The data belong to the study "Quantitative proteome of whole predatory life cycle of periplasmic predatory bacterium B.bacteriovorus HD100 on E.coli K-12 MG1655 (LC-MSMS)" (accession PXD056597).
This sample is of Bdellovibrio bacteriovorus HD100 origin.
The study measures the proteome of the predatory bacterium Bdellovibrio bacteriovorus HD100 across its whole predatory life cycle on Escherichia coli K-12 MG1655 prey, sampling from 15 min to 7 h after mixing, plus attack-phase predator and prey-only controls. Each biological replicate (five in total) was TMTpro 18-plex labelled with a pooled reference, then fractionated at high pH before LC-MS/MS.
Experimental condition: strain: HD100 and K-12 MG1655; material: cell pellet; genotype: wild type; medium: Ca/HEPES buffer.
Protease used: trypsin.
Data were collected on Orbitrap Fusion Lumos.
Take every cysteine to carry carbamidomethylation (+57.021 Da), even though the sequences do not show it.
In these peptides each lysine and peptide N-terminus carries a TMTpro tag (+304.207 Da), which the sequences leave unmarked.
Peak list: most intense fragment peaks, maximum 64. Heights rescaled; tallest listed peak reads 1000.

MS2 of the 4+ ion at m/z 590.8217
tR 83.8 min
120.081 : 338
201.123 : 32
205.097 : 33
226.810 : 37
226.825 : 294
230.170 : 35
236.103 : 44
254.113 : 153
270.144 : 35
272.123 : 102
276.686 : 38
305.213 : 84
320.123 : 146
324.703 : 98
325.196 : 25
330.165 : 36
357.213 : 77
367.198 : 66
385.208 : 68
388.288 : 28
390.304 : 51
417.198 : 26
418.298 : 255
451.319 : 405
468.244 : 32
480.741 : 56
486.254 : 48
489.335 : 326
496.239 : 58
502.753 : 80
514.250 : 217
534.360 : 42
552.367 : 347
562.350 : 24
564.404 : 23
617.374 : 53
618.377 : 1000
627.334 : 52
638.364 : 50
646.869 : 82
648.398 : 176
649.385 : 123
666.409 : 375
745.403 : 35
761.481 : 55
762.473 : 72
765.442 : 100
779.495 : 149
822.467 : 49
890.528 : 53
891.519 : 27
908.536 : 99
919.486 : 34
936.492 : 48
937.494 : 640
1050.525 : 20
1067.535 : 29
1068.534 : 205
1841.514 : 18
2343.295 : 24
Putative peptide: LAEFGDMPSSLEINTK
How sure: almost certain
Modifications: only the fixed ones; Molecular formula: C92[13C]14H172N20[15N]4O33S; Monoisotopic mass: 2359.2590 Da; Precursor error: -0.6 ppm; Source protein: Pyruvate dehydrogenase E1 component (ace, Q6MQR6); Residues: 430-445; Protein's organism: Bdellovibrio bacteriovorus; Residues the ladder does not order: P8-L11
Matched peaks:
* 120.081 = immonium F
* 201.123 = SL internal
* 205.097 = FG internal
* 254.113 = PSS-H2O internal
* 272.123 = PSS internal
* 276.686 = y2(2+)
* 305.213 = intact tag
* 320.123 = FGD internal
* 324.703 = y3-H2O(2+)
* 325.196 = y3-NH3(2+)
* 330.165 = SLE internal
* 385.208 = PSSL internal
* 390.304 = a1
* 417.198 = SSLE internal
* 418.298 = b1
* 451.319 = y1
* 489.335 = b2
* 514.250 = PSSLE internal
* 534.360 = y2-H2O
* 552.367 = y2
* 618.377 = b3
* 627.334 = PSSLEI internal
* 638.364 = y9-NH3(2+)
* 646.869 = y9(2+)
* 648.398 = y3-H2O
* 649.385 = y3-NH3
* 666.409 = y3
* 761.481 = y4-H2O
* 762.473 = y4-NH3
* 765.442 = b4
* 779.495 = y4
* 822.467 = b5
* 890.528 = y5-H2O
* 908.536 = y5
* 919.486 = b6-H2O
* 937.494 = b6
* 1050.525 = b7-H2O
* 1068.534 = b7